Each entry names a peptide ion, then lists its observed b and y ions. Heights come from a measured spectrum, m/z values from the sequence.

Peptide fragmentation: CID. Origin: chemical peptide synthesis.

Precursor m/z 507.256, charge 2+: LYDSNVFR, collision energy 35
[
175.119:20 (y_1)
277.155:210 (b_2)
322.187:120 (y_2)
392.182:80 (b_3)
421.256:40 (y_3)
450.714:30 (y_7 2+)
479.214:70 (b_4)
535.299:40 (y_4)
593.257:20 (b_5)
622.331:140 (y_5)
692.325:40 (b_6)
737.358:999 (y_6)
839.393:20 (b_7)
900.421:80 (y_7)
]

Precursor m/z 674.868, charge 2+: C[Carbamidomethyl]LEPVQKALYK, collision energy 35
[
274.122:140 (b_2)
310.176:80 (y_2)
311.700:10 (y_5 2+)
403.165:340 (b_3)
423.260:40 (y_3)
425.263:10 (y_7 2+)
463.742:20 (b_8 2+)
473.790:100 (y_8 2+)
494.297:60 (y_4)
520.284:10 (b_9 2+)
538.311:40 (y_9 2+)
594.853:30 (y_10 2+)
599.286:40 (b_5)
601.816:20 (b_10 2+)
622.392:50 (y_5)
727.344:40 (b_6)
750.451:60 (y_6)
849.519:30 (y_7)
855.439:20 (b_7)
926.476:40 (b_8)
946.572:999 (y_8)
1039.560:160 (b_9)
1075.615:260 (y_9)
1202.624:90 (b_10)
]

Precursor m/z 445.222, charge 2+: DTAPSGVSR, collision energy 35
[
217.082:100 (b_2)
262.151:60 (y_2)
288.119:120 (b_3)
301.666:450 (y_6 2+)
337.185:220 (y_7 2+)
385.172:10 (b_4)
418.241:40 (y_4)
472.204:10 (b_5)
505.273:30 (y_5)
602.326:999 (y_6)
628.294:50 (b_7)
673.363:300 (y_7)
]

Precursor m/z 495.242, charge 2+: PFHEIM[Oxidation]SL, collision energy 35
[
219.134:458 (y_2)
312.661:42 (b_5 2+)
366.169:395 (y_3)
373.181:62 (y_6 2+)
382.187:250 (b_3)
386.178:666 (b_6 2+)
429.694:895 (b_7 2+)
446.715:21 (y_7 2+)
479.253:187 (y_4)
511.230:229 (b_4)
608.296:42 (y_5)
624.314:479 (b_5)
745.355:83 (y_6)
771.349:999 (b_6)
858.381:187 (b_7)
]

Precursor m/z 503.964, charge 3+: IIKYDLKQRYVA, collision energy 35
[
227.175:30 (b_2)
382.724:30 (y_6 2+)
439.266:899 (y_7 2+)
578.311:150 (y_9 2+)
633.361:380 (b_5)
636.346:110 (y_5)
642.359:999 (y_10 2+)
698.901:110 (y_11 2+)
710.919:30 (b_11 2+)
746.445:20 (b_6)
]

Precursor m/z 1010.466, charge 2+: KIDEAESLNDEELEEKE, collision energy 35
[
357.213:160 (b_3)
405.198:260 (y_3)
443.729:30 (b_8 2+)
486.256:110 (b_4)
500.751:40 (b_9 2+)
510.722:10 (y_8 2+)
534.241:180 (y_4)
557.293:140 (b_5)
558.264:70 (b_10 2+)
567.743:10 (y_9 2+)
622.786:30 (b_11 2+)
624.286:10 (y_10 2+)
647.325:380 (y_5)
667.802:20 (y_11 2+)
686.336:519 (b_6)
687.307:220 (b_12 2+)
743.849:50 (b_13 2+)
767.841:20 (y_13 2+)
773.368:220 (b_7)
776.367:280 (y_6)
808.370:60 (b_14 2+)
832.363:20 (y_14 2+)
872.892:80 (b_15 2+)
886.452:559 (b_8)
889.876:30 (y_15 2+)
905.410:759 (y_7)
936.939:230 (b_16 2+)
946.418:270 (y_16 2+)
1000.495:120 (b_9)
1020.437:160 (y_8)
1115.521:819 (b_10)
1134.480:769 (y_9)
1244.564:310 (b_11)
1247.564:380 (y_10)
1334.596:999 (y_11)
1373.607:539 (b_12)
1463.638:370 (y_12)
1486.691:509 (b_13)
1534.676:420 (y_13)
1615.733:649 (b_14)
1663.718:270 (y_14)
1744.776:539 (b_15)
1778.745:300 (y_15)
1891.829:70 (y_16)
]

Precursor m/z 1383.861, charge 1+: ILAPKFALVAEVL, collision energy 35
[
670.429:30 (b_6)
741.466:40 (b_7)
854.550:70 (b_8)
953.618:140 (b_9)
1024.655:160 (b_10)
1086.656:80 (y_10)
1153.698:370 (b_11)
1157.693:50 (y_11)
1252.766:999 (b_12)
1270.777:40 (y_12)
]

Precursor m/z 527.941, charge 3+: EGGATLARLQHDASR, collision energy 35
[
175.119:24 (y_1)
187.071:24 (b_2)
244.093:24 (b_3)
293.141:195 (y_5 2+)
315.130:24 (b_4)
333.188:244 (y_3)
416.178:24 (b_5)
435.246:24 (b_9 2+)
448.215:268 (y_4)
491.762:414 (y_8 2+)
499.275:97 (b_10 2+)
527.281:268 (y_9 2+)
567.804:49 (b_11 2+)
583.823:999 (y_10 2+)
585.274:414 (y_5)
600.299:73 (b_7)
625.318:97 (b_12 2+)
634.347:828 (y_11 2+)
660.836:49 (b_13 2+)
669.865:171 (y_12 2+)
698.376:195 (y_13 2+)
704.352:49 (b_14 2+)
713.333:73 (y_6)
726.887:97 (y_14 2+)
826.417:73 (y_7)
]

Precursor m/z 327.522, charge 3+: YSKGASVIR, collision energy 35
[
144.605:20 (y_2 2+)
175.119:90 (y_1)
194.139:100 (y_3 2+)
237.655:90 (y_4 2+)
251.103:60 (b_2)
254.132:50 (b_5 2+)
288.203:889 (y_2)
297.648:100 (b_6 2+)
301.685:20 (y_6 2+)
347.182:40 (b_7 2+)
365.732:180 (y_7 2+)
379.198:60 (b_3)
387.271:220 (y_3)
403.724:20 (b_8 2+)
409.248:999 (y_8 2+)
474.303:70 (y_4)
507.256:70 (b_5)
594.288:90 (b_6)
602.362:70 (y_6)
]

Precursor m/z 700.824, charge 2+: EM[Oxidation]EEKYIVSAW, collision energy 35
[
205.097:380 (y_1)
276.134:360 (y_2)
277.085:110 (b_2)
363.166:500 (y_3)
406.128:20 (b_3)
462.235:400 (y_4)
519.744:80 (b_8 2+)
535.170:110 (b_4)
562.785:30 (y_9 2+)
563.260:180 (b_9 2+)
575.319:150 (y_5)
598.779:569 (b_10 2+)
636.302:60 (y_10 2+)
663.265:80 (b_5)
738.382:90 (y_6)
826.329:80 (b_6)
866.477:100 (y_7)
939.413:410 (b_7)
995.520:60 (y_8)
1038.481:999 (b_8)
1124.562:120 (y_9)
1125.513:320 (b_9)
1196.550:579 (b_10)
]

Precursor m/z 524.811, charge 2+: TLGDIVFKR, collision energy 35
[
175.119:50 (y_1)
215.139:170 (b_2)
272.160:30 (b_3)
303.214:40 (y_2)
331.721:120 (y_5 2+)
387.187:150 (b_4)
389.235:40 (y_6 2+)
417.745:939 (y_7 2+)
450.282:240 (y_3)
474.287:150 (y_8 2+)
500.271:60 (b_5)
549.351:360 (y_4)
599.340:30 (b_6)
662.435:260 (y_5)
746.408:20 (b_7)
777.462:90 (y_6)
834.483:999 (y_7)
874.503:20 (b_8)
]

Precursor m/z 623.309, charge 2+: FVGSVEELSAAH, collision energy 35
[
227.114:20 (y_2)
247.144:160 (b_2)
298.151:70 (y_3)
304.166:40 (b_3)
385.183:160 (y_4)
391.198:60 (b_4)
428.214:10 (y_8 2+)
471.730:10 (y_9 2+)
490.266:80 (b_5)
498.267:100 (y_5)
500.241:30 (y_10 2+)
549.775:70 (y_11 2+)
627.310:10 (y_6)
748.351:40 (b_7)
756.352:519 (y_7)
855.421:220 (y_8)
861.435:100 (b_8)
942.453:80 (y_9)
948.467:50 (b_9)
999.474:999 (y_10)
1019.504:10 (b_10)
1090.542:40 (b_11)
1098.543:20 (y_11)
]